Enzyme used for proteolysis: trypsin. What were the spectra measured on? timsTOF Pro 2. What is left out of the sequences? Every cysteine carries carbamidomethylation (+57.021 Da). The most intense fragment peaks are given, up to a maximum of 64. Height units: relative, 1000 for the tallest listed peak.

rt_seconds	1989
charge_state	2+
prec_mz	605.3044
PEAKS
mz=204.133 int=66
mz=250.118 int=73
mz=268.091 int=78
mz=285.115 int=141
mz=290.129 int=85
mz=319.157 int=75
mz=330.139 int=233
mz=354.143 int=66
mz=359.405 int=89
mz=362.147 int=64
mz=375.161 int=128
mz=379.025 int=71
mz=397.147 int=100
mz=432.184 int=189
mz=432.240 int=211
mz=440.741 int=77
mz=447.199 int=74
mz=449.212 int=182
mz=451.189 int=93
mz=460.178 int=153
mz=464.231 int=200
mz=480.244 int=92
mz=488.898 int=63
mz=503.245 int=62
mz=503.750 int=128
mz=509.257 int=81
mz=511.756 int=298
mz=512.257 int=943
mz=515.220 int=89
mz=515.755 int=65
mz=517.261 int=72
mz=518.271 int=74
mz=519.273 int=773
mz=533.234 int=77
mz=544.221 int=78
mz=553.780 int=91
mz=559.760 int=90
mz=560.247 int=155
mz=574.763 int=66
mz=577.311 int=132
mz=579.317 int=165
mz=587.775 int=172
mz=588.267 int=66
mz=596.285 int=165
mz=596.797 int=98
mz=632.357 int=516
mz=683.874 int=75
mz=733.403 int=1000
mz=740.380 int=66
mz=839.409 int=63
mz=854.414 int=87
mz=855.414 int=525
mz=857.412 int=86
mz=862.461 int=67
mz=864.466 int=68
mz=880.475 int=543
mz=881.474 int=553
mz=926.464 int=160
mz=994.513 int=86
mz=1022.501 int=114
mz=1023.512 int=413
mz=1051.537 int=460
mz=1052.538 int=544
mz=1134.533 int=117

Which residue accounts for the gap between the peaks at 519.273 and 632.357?
With a residue mass of 113.084, leucine or isoleucine (L/I) matches the gap of 113.084.

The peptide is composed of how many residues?
Residue count: 12.

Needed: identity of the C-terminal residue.
Lysine, written K.

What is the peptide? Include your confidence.
SAGNFTLSLDGK, 99%

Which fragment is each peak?
204.133 is y2, 319.157 is y3, 330.139 is b4, 432.240 is y4, 440.741 is y8^2, 460.178 is b5-17, 517.261 is y10-18^2, 519.273 is y5, 560.247 is b6-18, 596.797 is precursor-17^2, 632.357 is y6, 733.403 is y7, 862.461 is y8-18, 880.475 is y8, 881.474 is y8+i, 994.513 is y9, 1051.537 is y10, 1052.538 is y10+i

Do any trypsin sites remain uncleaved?
Zero.

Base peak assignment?
Peak at m/z 733.403, assigned y7: the last 7 residues (TLSLDGK), charge 1+.

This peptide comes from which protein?
Major capsid protein (14, Q9B0A7), residues 318 to 329.